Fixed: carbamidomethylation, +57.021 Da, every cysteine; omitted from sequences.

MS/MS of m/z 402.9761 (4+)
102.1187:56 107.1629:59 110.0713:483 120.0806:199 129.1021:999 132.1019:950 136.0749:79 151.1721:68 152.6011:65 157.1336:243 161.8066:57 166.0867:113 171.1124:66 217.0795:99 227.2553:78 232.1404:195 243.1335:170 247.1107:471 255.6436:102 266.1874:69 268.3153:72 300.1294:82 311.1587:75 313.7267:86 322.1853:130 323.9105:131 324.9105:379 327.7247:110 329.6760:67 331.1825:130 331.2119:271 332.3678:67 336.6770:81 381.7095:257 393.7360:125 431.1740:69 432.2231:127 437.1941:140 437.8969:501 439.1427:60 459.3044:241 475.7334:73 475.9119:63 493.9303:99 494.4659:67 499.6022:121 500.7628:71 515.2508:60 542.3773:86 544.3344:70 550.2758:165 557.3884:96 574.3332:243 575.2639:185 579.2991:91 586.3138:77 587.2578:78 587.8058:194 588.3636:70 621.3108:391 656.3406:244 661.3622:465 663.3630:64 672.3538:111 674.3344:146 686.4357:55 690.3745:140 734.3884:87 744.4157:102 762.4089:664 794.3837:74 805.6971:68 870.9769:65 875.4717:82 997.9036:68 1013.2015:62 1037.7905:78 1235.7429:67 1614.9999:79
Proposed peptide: IALHGNQITSDKVGR
Confidence: 0.99
Monoisotopic mass: 1607.8744 Da
Mass error: +0.6 ppm
Matched intensity: 35%
Cleavages seen: 9 of 14
Protein match: Fibromodulin (FMOD, Q06828)
Protein positions: 134-148
Stretches of unproven order: I1-L3, G5-Q7, G14-R15
Peak labels: immonium H at 110.0713; a2+ at 157.1336; y2+ at 232.1404; int GNQ at 300.1294; int ALH at 322.1853; y6++ at 331.1825; y3+ at 331.2119; y7++ at 381.7095; y12+++ at 437.8969; y4+ at 459.3044; y5+ at 574.3332; y11-NH3++ at 579.2991; y11++ at 587.8058; y12++ at 656.3406; y6+ at 661.3622; b7+ at 734.3884; y7+ at 762.4089

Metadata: Species sampled: Homo sapiens. Which fragmentation method? HCD.